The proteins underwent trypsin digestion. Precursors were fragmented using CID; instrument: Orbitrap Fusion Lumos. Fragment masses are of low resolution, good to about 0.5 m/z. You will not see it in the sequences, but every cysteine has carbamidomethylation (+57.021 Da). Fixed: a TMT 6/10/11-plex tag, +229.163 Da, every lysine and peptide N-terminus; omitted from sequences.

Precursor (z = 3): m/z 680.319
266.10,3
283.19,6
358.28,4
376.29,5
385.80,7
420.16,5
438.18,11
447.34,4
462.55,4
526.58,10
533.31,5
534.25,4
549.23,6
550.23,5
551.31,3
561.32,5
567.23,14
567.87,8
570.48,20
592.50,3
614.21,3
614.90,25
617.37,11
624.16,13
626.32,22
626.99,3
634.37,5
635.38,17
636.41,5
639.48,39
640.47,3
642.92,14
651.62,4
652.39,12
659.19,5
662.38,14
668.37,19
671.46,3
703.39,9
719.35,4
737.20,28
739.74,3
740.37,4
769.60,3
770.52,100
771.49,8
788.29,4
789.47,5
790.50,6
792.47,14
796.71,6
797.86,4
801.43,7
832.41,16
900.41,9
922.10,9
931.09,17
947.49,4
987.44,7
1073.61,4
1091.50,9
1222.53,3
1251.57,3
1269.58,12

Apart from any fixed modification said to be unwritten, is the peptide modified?
Negative.

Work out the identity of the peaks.
y(2) 266.10
y(4) 438.18
y(5) 567.23
y(8) 900.41
y(9) 987.44
y(12) 1269.58
b(1) 358.28
b(4) 639.48
b(5) 770.52
b(9)^2+ 570.48
b(13)^2+ 801.43
b(16)^2+ 931.09
y(4)-H2O 420.16
y(6)-H2O 662.38
y(7)-H2O 719.35
y(12)-H2O 1251.57
b(9)-H2O^2+ 561.32
b(10)-H2O^2+ 642.92
b(11)-H2O^2+ 671.46
b(13)-H2O^2+ 792.47
b(16)-H2O^2+ 922.10
b(12)^2+ or y(7) 737.20
b(4) iso1 640.47
b(5) iso1 771.49

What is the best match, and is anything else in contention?
QPAIMPGQSYGLEDGSC
Conf.: 99%
Next best: -

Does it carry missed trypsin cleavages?
None were missed.